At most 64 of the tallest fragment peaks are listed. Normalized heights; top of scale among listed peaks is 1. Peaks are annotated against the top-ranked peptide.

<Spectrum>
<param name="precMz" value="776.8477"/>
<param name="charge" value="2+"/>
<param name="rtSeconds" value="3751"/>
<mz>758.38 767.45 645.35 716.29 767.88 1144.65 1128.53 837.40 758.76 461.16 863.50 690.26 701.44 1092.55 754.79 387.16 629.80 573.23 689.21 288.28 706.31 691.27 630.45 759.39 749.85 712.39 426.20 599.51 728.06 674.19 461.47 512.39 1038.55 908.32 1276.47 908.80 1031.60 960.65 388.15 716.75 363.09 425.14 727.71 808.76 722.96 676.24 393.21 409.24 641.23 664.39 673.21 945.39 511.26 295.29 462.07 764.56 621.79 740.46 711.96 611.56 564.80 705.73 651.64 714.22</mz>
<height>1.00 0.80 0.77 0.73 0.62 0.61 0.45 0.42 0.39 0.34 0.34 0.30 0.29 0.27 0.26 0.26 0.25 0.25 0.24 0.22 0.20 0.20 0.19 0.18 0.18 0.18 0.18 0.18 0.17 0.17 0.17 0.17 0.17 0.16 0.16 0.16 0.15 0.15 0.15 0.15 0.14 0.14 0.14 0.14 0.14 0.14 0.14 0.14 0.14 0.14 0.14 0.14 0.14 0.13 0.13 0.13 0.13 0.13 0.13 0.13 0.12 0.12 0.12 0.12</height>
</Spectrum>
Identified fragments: 425.14 = b3 | 461.16 = y4 | 564.80 = y11²⁺ | 621.79 = y12²⁺ | 645.35 = y6 | 689.21 = b6-NH3 | 706.31 = b6 | 716.29 = y7 | 767.45 = precursor-H2O²⁺ | 837.40 = b7 | 908.32 = b8 | 1031.60 = y10 | 1092.55 = b10 | 1128.53 = y11
Peptide: M[Oxidation]YNPALMAPSPGC[Carbamidomethyl]K (confidence 90%) or MYNPALM[Oxidation]APSPGC[Carbamidomethyl]K (confidence 10%)
The peaks do not settle the modification site.
PTMs: oxidation on M1 and carbamidomethylation on C13; Formula: C66H105N17O20S3; Calculated mass: 1551.6884 Da; Precursor error: -4.9 ppm; Intensity explained: 32%; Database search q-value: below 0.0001; Protein match: Malate dehydrogenase (AB1Y20_018325, A0AB34JRL4); Taxon: Prymnesium parvum; Neutral mass: 1551.681 Da; Order not fixed by the main ion series: M1-Y2, A5-L6, P9-S10, P11-K14

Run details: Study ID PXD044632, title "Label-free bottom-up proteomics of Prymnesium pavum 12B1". Sampled organism(s): Prymnesium parvum. The sample: strain: 12B1; material: lyophilized cell pellet; extract: tryptic peptides (urea/SDS lysate). The protease here was trypsin. Spectra were recorded on Orbitrap Fusion using CID fragmentation. The fragment scans are low resolution (about ±0.5 m/z).